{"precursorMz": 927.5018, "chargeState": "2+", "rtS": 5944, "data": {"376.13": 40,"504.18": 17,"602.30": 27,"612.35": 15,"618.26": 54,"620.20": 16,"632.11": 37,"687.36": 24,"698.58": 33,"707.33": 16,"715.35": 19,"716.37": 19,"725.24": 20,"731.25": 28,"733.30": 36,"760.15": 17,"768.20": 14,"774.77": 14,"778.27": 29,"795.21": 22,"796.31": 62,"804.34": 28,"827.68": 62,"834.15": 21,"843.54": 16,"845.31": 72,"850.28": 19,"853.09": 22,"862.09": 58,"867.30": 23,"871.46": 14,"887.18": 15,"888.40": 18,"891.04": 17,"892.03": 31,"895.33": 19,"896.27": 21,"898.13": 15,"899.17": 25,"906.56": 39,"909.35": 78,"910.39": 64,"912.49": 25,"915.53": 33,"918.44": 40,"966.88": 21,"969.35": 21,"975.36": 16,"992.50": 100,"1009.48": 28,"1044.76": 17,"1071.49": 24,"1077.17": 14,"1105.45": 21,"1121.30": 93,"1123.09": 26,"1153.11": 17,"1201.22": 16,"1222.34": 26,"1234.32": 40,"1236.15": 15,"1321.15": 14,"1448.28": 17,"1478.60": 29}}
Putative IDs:
  NQYTLIEFNLNQK(+229.16): very strong
Mods: a TMT 6/10/11-plex tag on K13
Molecular formula: C81[13C]4H133N20[15N]O25
Calculated monoisotopic mass: 1852.9886 Da
Mass error: +0.2 ppm
Explained intensity: 36%
Source protein: Sucrase-isomaltase, intestinal (Sis, F8VQM5)
Position in protein: 1729-1741
Protein's organism: Mus musculus
Ion assignments:
- y1, 376.13
- y2, 504.18
- b5-H2O, 602.30
- y3, 618.26
- b5, 620.20
- b6-H2O, 715.35
- y4, 731.25
- b6, 733.30
- y5, 845.31
- prec-H2O^2+, 918.44
- y6-NH3, 975.36
- y6, 992.50
- b8, 1009.48
- b9-H2O, 1105.45
- y7, 1121.30
- y8, 1234.32
- b12, 1478.60

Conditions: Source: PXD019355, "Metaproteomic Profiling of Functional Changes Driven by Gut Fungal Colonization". The sample comes from Mus musculus. Experimental condition: material: jejunal tissue. Protease used: trypsin. Acquired on Orbitrap Fusion Lumos with CID. Expect fragment mass errors of up to 0.5 m/z.